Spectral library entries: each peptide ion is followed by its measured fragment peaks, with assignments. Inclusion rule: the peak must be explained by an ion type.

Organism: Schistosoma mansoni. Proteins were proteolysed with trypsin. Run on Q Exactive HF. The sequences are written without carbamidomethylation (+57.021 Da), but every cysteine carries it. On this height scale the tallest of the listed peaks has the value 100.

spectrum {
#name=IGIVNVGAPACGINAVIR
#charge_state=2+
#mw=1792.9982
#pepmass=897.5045
m/e  Relative %  Annotation
171.112  2  b2+
175.118  5  y1+
186.123  3  internal-VN-CO
214.118  7  internal-VN
270.181  2  internal-GIV
271.140  2  internal-NVG
284.196  7  b3+
355.270  3  a4+
383.265  2  b4+
384.223  5  internal-GIVN
480.280  5  b5-NH3+
497.308  2  b5+
572.352  1  y5+
596.379  2  b6+
742.454  3  y7+
902.484  4  y8+
973.521  2  y9+
1053.547  2  y10-NH3+
1070.574  86  y10+
1141.613  12  y11+
1181.606  2  y12-NH3+
1198.630  100  y12+
1297.702  16  y13+
1411.743  26  y14+
1510.811  2  y15+
}
Probability correct: 99%